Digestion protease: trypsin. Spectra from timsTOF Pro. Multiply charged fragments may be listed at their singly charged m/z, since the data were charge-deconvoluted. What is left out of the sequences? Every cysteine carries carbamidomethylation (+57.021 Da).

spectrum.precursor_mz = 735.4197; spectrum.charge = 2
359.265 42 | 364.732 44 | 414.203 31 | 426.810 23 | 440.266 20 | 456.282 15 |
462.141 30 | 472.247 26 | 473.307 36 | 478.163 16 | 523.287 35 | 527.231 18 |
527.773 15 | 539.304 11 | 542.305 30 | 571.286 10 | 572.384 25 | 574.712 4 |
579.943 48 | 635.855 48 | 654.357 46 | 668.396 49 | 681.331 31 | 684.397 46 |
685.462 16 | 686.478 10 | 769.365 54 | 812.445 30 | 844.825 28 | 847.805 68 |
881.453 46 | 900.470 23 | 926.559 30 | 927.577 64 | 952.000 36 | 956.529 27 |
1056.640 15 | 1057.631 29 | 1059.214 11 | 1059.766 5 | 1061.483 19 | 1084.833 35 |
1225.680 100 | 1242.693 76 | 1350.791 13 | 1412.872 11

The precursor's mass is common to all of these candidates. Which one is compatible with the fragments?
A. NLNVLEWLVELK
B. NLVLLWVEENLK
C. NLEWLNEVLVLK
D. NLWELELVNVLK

Answer: D
Matched b and y ions stand at 1 for A, 1 for B, 3 for C and 7 for D.

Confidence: confident
Assignments: y(10)-NH3 at 1225.68; y(10) at 1242.69; y(8) at 927.58; b(7)-NH3 at 881.45; y(3) at 359.27; y(4) at 473.31; y(5) at 572.38; y(6) at 685.46; y(9) at 1056.64; y(4)-NH3 at 456.28